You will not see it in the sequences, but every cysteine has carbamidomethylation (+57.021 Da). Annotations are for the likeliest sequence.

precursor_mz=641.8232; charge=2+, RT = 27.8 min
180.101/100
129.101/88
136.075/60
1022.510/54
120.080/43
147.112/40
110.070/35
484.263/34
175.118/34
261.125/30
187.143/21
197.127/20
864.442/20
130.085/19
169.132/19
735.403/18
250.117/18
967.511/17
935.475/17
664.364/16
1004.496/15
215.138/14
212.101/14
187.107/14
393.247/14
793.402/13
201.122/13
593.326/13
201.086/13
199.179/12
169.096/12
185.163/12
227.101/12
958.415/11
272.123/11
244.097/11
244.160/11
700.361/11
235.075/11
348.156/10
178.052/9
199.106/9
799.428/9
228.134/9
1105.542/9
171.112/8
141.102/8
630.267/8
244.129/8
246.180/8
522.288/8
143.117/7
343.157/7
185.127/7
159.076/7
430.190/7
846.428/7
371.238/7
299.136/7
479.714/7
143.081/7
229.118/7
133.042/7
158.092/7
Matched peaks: {"147.112": "y1+ +K", "246.180": "y2+ +V", "393.247": "y3+ +F", "522.288": "y4+ +E", "593.326": "y5+ +A", "664.364": "y6+ +A", "735.403": "y7+ +A", "864.442": "y8+ +E", "935.475": "y9+ +A", "1022.510": "y10+ +S", "261.125": "b2+ +IM(ox)", "348.156": "b3+ +S", "129.101": "y1-H2O+", "130.085": "y1-NH3+", "846.428": "y8-H2O+", "1004.496": "y10-H2O+", "1105.542": "y11-CH4SO+", "197.127": "b2-CH4SO+", "272.123": "int AEA", "343.157": "int AEAA", "120.080": "Imm-F"}
Possible identities:
- IM(ox)SAEAAAEFVK [confident, 99%]
Mods: oxidation on M2
Error: +3.4 ppm
Matched intensity: 41%
Observed mass: 1281.632 Da
Order not shown by the fragments: I1-M2

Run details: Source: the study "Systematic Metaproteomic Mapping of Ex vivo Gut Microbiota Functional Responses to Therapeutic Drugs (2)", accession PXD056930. Conditions of this sample: organism: human gut metagenome; material: feces (ex vivo cultured gut microbiota). Digestion was done with trypsin. Precursors were fragmented using HCD; instrument: Orbitrap Exploris 480.